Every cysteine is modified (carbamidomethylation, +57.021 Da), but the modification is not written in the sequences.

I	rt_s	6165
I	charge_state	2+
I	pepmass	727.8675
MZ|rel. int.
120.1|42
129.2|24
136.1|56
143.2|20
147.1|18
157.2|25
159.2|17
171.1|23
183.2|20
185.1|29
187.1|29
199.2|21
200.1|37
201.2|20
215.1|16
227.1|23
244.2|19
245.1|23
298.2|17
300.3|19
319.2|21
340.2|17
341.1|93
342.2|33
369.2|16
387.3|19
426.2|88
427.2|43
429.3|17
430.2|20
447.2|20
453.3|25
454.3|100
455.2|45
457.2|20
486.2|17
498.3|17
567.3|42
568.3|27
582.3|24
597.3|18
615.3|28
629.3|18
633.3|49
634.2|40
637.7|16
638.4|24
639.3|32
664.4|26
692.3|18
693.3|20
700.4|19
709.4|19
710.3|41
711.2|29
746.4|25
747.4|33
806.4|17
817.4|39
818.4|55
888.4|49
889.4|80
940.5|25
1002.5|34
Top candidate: [Gln->pyro-Glu]-QDNLLAAIWQDGK
Assignment confidence: 0.99
Other candidates: none found
Modifications: cyclisation to pyroglutamate on the N-terminus; Error: +0.2 ppm; Matched intensity: 37%; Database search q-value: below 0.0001; Measured neutral mass: 1453.720 Da; Residues whose order the peaks leave open: Q1-D2, D11-G12
Ion assignments:
b4	454.3
b3	341.1
a4	426.2
y8	888.4
y5	633.3
b5	567.3
y7	817.4
y2-NH3	187.1
y5-H2O or y11(2+)	615.3
y6	746.4
b6	638.4
b2	227.1
y3	319.2
y4	447.2
y4-NH3	430.2
b7	709.4
y1	147.1
b7-NH3	692.3
imm(W)	159.2

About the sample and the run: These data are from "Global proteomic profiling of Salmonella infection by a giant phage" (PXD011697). The analysed material came from Salmonella phage SPN3US. Sample conditions: material: cells; medium: M9CA medium with glucose. Peptides were generated by digestion with trypsin. The peptides were measured on Orbitrap Fusion Lumos. Fragment m/z values are accurate only to about 0.5.